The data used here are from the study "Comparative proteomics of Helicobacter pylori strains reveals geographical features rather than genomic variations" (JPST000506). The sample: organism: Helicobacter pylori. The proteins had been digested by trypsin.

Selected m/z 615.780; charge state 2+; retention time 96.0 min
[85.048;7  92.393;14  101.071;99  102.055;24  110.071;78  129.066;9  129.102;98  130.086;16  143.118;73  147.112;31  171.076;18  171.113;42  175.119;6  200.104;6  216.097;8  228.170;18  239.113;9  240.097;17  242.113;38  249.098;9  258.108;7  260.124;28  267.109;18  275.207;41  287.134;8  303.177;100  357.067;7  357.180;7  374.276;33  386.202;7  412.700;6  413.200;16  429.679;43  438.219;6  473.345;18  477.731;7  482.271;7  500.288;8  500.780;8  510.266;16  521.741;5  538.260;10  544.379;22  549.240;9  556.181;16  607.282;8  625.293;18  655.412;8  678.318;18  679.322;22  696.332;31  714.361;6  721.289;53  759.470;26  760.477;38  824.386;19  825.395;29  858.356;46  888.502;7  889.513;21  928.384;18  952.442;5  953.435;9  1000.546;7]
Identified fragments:
ion	m/z
y1 +R	175.119
y2 +Q	303.177
y4 +MD	549.240
y6 +GD	721.289
y7 +H	858.356
y7^2+	429.679
y9^2+ +AL	521.741
b3 +STA	260.124
b5 +LH	510.266
b9	928.384
y8-H2O	953.435
b2-H2O	171.076
b3-H2O	242.113
a5	482.271
imm Q	101.071
imm H	110.071
Best match: STALHGDMDQR
Reliability: 99%
Could also be: none found
Modifications: none | Molecular formula: C48H79N17O19S | Share of listed intensity explained: 39% | Protein's organism: Helicobacter pylori | Observed mass: 1229.545 Da | Stretches of unproven order: S1-T2, G6-D7, M8-D9